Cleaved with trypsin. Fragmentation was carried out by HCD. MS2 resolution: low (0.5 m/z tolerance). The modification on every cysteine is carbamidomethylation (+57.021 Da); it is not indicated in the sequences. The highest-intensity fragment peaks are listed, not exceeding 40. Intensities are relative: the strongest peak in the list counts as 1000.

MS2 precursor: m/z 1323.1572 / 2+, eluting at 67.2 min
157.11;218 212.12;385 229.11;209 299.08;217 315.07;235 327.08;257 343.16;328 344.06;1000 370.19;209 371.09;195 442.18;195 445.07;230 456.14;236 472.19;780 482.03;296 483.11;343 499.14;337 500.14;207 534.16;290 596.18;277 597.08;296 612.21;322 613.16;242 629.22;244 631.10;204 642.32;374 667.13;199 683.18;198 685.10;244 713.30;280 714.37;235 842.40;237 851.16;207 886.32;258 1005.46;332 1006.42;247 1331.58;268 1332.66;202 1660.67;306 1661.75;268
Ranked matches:
- AISNNEADAVTLDGGLVYEAGLKPNN, probability 90%
Modifications: none | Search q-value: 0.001
What each peak is:
344.06 → y3 +PNN
472.19 → y4 +K
642.32 → y6 +GL
713.30 → y7 +A
842.40 → y8 +E
1005.46 → y9 +Y
1331.58 → y13
1660.67 → y16 +TLD
500.14 → b5
629.22 → b6 +E
886.32 → b9 +ADA
229.11 → y2-18
327.08 → y3-17
482.03 → b5-18
483.11 → b5-17
612.21 → b6-17
683.18 → b7-17
157.11 → a2
1006.42 → y9 iso1
1332.66 → y13 iso1
1661.75 → y16 iso1